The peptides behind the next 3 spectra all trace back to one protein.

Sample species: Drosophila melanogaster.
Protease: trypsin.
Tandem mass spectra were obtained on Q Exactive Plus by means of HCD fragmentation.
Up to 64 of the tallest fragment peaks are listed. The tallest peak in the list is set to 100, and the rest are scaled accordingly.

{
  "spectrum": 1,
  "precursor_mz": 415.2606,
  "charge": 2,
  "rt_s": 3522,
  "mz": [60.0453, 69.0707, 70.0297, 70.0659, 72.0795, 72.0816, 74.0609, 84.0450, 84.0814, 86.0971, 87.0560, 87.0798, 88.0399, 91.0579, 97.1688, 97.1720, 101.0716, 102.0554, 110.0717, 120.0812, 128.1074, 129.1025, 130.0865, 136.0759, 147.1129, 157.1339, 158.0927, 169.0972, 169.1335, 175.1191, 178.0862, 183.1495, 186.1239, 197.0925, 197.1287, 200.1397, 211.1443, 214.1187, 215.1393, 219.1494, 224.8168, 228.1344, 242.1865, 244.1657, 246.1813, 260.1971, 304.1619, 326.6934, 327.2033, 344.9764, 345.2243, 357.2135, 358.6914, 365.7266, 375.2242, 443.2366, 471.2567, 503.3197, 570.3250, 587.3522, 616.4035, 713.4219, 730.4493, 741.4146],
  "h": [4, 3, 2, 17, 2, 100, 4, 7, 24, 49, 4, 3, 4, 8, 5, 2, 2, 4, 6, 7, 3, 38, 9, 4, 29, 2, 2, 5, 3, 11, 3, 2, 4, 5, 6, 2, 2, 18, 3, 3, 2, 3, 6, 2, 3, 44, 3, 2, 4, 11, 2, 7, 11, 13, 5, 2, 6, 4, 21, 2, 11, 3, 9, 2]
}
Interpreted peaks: y1+ +K at 147.11, y2+ +L at 260.20, y3+ +D at 375.22, y4+ +K at 503.32, y5+ +L at 616.40, y6+ +N at 730.45, y6++ at 365.73, b2+ +VN at 214.12, b3+ +L at 327.20, b5+ +KD at 570.33, y1-H2O+ at 129.10, y1-NH3+ at 130.09, y2-H2O+ at 242.19, y3-H2O+ at 357.21, y6-NH3+ at 713.42, b2-NH3+ at 197.09, b4-H2O++ at 219.15, a2+ at 186.12, int NL-CO at 200.14, int NL at 228.13, int NLKD at 471.26, immonium V at 72.08, immonium K-NH3 at 84.08, immonium L/I at 86.10, immonium N at 87.06, immonium D at 88.04
Candidate: VNLKDLK
Match probability: 99%
Other candidates: none found

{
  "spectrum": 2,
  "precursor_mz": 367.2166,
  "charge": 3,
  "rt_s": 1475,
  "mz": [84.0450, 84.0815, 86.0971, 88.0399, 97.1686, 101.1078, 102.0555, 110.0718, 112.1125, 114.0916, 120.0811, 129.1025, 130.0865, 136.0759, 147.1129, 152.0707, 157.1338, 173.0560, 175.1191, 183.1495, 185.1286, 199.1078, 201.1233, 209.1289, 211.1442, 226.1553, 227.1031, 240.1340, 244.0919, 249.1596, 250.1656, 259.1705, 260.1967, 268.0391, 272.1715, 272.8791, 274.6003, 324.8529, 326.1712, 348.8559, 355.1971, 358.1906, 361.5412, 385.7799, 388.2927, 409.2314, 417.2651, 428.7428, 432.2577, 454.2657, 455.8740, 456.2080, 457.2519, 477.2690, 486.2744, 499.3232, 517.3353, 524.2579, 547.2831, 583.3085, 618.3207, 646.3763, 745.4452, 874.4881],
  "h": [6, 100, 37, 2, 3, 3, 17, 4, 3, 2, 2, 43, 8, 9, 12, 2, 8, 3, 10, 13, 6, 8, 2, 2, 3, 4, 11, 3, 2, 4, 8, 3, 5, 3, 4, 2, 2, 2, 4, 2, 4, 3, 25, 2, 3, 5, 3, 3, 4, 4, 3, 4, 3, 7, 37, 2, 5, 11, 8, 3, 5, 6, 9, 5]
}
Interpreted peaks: y1+ +K at 147.11, y2+ +I at 260.20, y3+ +K at 388.29, y4+ +E at 517.34, y4++ at 259.17, y5+ +E at 646.38, y6+ +V at 745.45, y7+ +E at 874.49, y8++ +P at 486.27, b2+ +KP at 226.16, b3+ +E at 355.20, b4+ +V at 454.27, b5+ +E at 583.31, b8++ +EKI at 477.27, y1-H2O+ at 129.10, y1-NH3+ at 130.09, y4-H2O+ at 499.32, y4-H2O++ at 250.17, y7-H2O++ at 428.74, b2-NH3+ at 209.13, a1+ at 101.11, prec-NH3+++ at 361.54, int PEV at 326.17, immonium E-H2O at 84.05, immonium K-NH3 at 84.08, immonium L/I at 86.10, immonium E at 102.06
Candidate: KPEVEEKIK
Match probability: 99%
Other candidates: none found

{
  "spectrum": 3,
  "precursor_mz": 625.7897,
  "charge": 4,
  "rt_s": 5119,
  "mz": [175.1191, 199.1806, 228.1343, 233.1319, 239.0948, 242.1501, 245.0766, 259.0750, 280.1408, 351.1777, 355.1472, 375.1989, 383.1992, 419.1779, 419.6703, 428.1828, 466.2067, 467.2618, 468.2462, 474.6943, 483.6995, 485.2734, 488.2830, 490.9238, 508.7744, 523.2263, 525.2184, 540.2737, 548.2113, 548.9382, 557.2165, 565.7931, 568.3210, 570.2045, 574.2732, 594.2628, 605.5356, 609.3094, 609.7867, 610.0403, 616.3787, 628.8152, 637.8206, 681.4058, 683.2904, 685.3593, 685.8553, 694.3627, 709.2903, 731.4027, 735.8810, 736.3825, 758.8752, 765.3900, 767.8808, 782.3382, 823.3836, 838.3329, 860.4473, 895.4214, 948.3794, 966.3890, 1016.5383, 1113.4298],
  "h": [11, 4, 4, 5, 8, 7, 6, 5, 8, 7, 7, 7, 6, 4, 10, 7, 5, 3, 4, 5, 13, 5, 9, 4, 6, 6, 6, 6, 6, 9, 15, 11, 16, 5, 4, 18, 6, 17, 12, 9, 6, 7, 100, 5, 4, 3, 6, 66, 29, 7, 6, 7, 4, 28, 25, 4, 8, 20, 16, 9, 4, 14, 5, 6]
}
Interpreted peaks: y1+ +R at 175.12, y3+ +AE at 375.20, y4+ +L at 488.28, y5+ +K at 616.38, y6+ +D at 731.40, y7+ +E at 860.45, y9+ +GV at 1016.54, y9++ at 508.77, y10++ +N at 565.79, y11++ +S at 609.31, y12++ +G at 637.82, y13++ +L at 694.36, y14++ +M[Oxidation] at 767.88, b3+ +AAH at 280.14, b4+ +A at 351.18, b5+ +D at 466.21, b6+ +G at 523.23, b7+ +A at 594.26, b8+ +D at 709.29, b8++ at 355.15, b9+ +E at 838.33, b9++ at 419.67, b10+ +Q at 966.39, b10++ at 483.70, b11+ +M[Oxidation] at 1113.43, b11++ at 557.22, y12-H2O++ at 628.82, y13-H2O++ at 685.36, y13-NH3++ at 685.86, y14-CH4SO++ at 735.88, y14-H2O++ at 758.88, b10-H2O+ at 948.38, b10-H2O++ at 474.69, b11-H2O++ at 548.21, prec-CH4SO++++ at 609.79, int DE at 245.08, prec-CH4SO++++ isotope at 610.04, y14-CH4SO++ isotope at 736.38
Candidate: AAHADGADEQM[Oxidation]LGSNGVEDKLAER
Match probability: 99%
Other candidates: none found

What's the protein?
alpha-glucosidase (CD98hc, A0A0B4KGE4).

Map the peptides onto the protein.
AAHADGADEQMLGSNGVEDKLAER (71-94), KPEVEEKIK (226-234), VNLKDLK (606-612).

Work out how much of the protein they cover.
6% coverage, from 40 of 629 residues.